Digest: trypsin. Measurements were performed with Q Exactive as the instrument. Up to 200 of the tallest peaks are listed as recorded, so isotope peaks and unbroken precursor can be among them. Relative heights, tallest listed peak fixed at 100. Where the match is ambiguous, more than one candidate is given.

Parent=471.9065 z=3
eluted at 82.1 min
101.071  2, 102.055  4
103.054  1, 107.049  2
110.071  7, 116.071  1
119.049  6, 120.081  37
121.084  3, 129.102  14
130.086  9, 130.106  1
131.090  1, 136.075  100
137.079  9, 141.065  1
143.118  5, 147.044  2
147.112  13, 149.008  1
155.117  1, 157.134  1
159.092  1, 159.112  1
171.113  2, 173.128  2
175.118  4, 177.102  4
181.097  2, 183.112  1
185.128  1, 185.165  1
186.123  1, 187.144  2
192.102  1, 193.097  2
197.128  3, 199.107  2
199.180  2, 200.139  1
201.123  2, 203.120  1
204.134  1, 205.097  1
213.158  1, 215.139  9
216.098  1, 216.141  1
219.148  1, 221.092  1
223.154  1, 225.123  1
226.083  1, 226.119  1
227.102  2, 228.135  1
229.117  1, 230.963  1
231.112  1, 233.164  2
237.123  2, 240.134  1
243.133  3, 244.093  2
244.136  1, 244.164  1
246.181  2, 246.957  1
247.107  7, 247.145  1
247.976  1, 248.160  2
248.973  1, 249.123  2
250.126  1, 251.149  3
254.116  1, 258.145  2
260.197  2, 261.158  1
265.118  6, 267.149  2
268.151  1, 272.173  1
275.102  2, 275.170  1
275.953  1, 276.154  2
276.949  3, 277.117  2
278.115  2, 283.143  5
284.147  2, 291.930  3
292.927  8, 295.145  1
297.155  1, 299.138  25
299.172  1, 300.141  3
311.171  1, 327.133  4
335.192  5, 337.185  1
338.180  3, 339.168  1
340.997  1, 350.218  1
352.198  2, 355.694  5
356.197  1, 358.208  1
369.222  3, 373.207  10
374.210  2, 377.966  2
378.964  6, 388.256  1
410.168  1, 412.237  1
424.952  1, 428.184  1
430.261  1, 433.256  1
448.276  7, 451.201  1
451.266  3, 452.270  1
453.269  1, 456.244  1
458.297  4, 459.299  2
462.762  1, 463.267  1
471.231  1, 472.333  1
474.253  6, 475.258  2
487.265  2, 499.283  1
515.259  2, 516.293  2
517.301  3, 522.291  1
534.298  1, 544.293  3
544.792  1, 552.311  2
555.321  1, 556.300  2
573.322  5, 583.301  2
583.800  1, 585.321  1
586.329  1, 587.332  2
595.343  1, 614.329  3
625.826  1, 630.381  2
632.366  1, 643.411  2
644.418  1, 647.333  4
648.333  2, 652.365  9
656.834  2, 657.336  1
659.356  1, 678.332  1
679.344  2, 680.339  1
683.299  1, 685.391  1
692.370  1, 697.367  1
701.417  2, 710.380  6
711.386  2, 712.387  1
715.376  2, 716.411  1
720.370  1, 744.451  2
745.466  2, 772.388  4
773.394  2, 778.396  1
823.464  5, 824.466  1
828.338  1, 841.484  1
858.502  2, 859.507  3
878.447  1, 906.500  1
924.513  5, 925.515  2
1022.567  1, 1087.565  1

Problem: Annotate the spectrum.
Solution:
- y1 +K, 147.112
- y2 +E, 276.154
- y3 +P, 373.207
- y4 +T, 474.253
- y5 +V, 573.322
- y6 +H, 710.380
- y6++, 355.694
- y7 +L, 823.464
- y7++, 412.237
- y8 +T, 924.513
- y8++, 462.762
- y9 +Y, 1087.565
- y9++, 544.293
- y10++ +Y, 625.826
- b2 +YY, 327.133
- y1-H2O, 129.102
- y1-NH3, 130.086
- y2-H2O, 258.145
- y4-H2O, 456.244
- y4-NH3++, 229.117
- y5-NH3, 556.300
- y6-H2O, 692.370
- y8-H2O, 906.500
- a2, 299.138
- int(TP-CO), 171.113
- int(VT-CO), 173.128
- int(TP-H2O), 181.097
- int(VT-H2O), 183.112
- int(TL-CO), 187.144
- int(TL-H2O), 197.128
- int(TP), 199.107
- int(VT), 201.123
- int(TL), 215.139
- int(LH-CO), 223.154
- int(PE), 227.102
- int(YT-CO), 237.123
- int(YT-H2O), 247.107
- int(LH), 251.149
- int(YT), 265.118
- int(HVT), 338.180
- int(LHV), 350.218
- int(TLH), 352.198
- int(YYT-H2O), 410.168
- int(YYT), 428.184
- int(TLHV), 451.266
- int(YTLH), 515.259
- immonium E, 102.055
- immonium H, 110.071
- immonium Y, 136.075
- y1-H2O isotope, 130.106
- y1-NH3 isotope, 131.090
- immonium Y isotope, 137.079
- int(TL) isotope, 216.141
- a2 isotope, 300.141
- y6++ isotope, 356.197
- y3 isotope, 374.210
- int(TLHV) isotope, 452.270
- y8++ isotope, 463.267
- y4 isotope, 475.258
- y9++ isotope, 544.792
- y6 isotope, 711.386
- y6 2nd isotope, 712.387
- y7 isotope, 824.466
- y8 isotope, 925.515

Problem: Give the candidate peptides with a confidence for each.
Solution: YYYTLHVTPEK 99%

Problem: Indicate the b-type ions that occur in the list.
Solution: b2.

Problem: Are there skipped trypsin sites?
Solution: Zero.

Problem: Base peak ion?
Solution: The peak at m/z 136.075 belongs to immonium Y, i.e. the immonium ion of tyrosine.